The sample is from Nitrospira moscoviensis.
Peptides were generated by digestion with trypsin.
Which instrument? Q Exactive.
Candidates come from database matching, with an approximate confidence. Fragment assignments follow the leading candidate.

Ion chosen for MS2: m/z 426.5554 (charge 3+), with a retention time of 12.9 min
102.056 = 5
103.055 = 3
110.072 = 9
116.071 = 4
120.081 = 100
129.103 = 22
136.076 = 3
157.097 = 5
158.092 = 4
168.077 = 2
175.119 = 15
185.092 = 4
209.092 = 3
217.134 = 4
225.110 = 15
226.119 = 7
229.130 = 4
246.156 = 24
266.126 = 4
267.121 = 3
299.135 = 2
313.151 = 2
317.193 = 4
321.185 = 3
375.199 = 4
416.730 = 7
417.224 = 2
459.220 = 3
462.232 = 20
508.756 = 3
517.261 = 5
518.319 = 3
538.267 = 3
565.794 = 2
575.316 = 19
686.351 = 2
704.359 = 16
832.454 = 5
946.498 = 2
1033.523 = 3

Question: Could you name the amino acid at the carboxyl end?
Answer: Residue: arginine (R).

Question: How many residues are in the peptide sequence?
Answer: The peptide has 11 residues.

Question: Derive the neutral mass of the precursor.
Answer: 1276.644 Da, obtained as 3 × (m/z − 1.00728).

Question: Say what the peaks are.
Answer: 175.119 -> y1 | 246.156 -> y2 | 375.199 -> y3 | 462.232 -> y4 | 575.316 -> y5 | 704.359 -> y6 | 832.454 -> y7 | 416.730 -> y7++ | 946.498 -> y8 | 1033.523 -> y9 | 565.794 -> y10++ | 158.092 -> y1-NH3 | 229.130 -> y2-NH3 | 686.351 -> y6-H2O | 508.756 -> y9-NH3++ | 217.134 -> a2 | 157.097 -> internal-PS-CO | 185.092 -> internal-PS | 299.135 -> internal-PSN | 459.220 -> internal-SNKE | 102.056 -> immonium E | 120.081 -> immonium F

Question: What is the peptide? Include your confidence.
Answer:
1. FPSNKELSEAR: almost certain

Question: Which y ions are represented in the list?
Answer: y1, y2, y3, y4, y5, y6, y7, y8, y9 and y10.

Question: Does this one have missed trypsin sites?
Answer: The number of missed sites is 1: after K5.

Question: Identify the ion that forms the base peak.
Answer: Peak m/z 120.081 -> immonium F: the immonium ion of phenylalanine.

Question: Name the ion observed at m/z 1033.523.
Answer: m/z 1033.523 is y9: the last 9 residues (SNKELSEAR), charge 1+.